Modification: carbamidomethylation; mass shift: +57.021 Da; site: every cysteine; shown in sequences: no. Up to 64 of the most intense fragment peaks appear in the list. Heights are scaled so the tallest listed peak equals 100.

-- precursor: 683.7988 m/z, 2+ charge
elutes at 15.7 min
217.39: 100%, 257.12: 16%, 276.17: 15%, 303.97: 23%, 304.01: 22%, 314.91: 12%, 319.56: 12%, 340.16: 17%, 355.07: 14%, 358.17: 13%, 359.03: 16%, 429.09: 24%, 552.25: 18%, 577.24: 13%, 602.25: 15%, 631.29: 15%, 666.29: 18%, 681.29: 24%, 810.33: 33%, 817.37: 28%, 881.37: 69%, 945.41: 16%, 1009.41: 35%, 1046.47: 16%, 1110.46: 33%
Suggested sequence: GAQTQAEEEM(ox)TR (0.99)
Mods: oxidation on M10
Molecular formula: C52H87N17O24S
Mass error: -0.0 ppm
Organism: Bos taurus
Observed mass: 1365.583 Da
Order not fixed by the main ion series: G1-Q3, E9-M10, T11-R12
Matched peaks:
217.39: 100% = ?, 257.12: 16% = b3, 276.17: 15% = y2, 303.97: 23% = ?, 304.01: 22% = ?, 314.91: 12% = ?, 319.56: 12% = ?, 340.16: 17% = b4-H2O, 355.07: 14% = ?, 358.17: 13% = b4, 359.03: 16% = ?, 429.09: 24% = ?, 552.25: 18% = y4, 577.24: 13% = ?, 602.25: 15% = ?, 631.29: 15% = ?, 666.29: 18% = ?, 681.29: 24% = y5, 810.33: 33% = y6, 817.37: 28% = y7-CH4SO, 881.37: 69% = y7, 945.41: 16% = ?, 1009.41: 35% = y8, 1046.47: 16% = y9-CH4SO, 1110.46: 33% = y9

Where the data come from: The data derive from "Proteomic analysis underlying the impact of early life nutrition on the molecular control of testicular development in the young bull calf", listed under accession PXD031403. The sample originates from Bos taurus. Experimental condition: material: testes parenchyma. The digest was prepared with trypsin. Acquisition details: instrument Q Exactive, fragmentation HCD.